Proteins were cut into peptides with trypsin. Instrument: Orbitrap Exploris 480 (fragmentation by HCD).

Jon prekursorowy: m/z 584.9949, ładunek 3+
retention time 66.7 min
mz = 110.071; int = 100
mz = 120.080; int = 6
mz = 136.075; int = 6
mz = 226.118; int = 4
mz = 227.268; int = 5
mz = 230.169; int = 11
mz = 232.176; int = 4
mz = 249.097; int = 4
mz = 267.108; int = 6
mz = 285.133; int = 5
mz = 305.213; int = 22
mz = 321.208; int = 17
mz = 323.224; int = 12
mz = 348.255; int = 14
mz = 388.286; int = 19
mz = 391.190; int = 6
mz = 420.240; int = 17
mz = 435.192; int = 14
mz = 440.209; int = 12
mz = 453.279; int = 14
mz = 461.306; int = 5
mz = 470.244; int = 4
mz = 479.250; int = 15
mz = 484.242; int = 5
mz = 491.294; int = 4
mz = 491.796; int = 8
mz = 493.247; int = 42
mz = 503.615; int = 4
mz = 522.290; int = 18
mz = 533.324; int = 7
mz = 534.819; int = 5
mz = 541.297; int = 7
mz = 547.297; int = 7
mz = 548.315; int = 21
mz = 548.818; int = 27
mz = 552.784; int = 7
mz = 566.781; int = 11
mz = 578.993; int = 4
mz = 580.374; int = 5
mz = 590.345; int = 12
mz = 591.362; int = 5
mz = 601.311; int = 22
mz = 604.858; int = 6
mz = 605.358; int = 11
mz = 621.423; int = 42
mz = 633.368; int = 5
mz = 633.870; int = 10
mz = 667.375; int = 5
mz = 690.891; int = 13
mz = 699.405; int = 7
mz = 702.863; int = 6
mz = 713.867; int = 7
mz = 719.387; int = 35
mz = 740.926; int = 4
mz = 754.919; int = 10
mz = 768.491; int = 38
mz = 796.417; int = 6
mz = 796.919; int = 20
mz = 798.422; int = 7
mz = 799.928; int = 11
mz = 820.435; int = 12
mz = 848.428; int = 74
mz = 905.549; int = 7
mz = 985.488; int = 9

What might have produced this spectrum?
[TMTpro]-DLGEEHFK[TMTpro]GL
Probability correct: 99%

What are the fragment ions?
621.423 y3, 768.491 y4, 905.549 y5, 453.279 y5++, 667.375 y9++, 420.240 b1, 533.324 b2, 590.345 b3, 719.387 b4, 848.428 b5, 985.488 b6, 493.247 b6++, 566.781 b7++, 484.242 b6-H2O++, 820.435 a5, 578.993 parent-H2O+++, 249.097 internal EH-H2O, 267.108 internal EH, 285.133 internal HF, 580.374 internal FK[TMTpro], 110.071 Imm-H, 120.080 Imm-F, 305.213 whole tag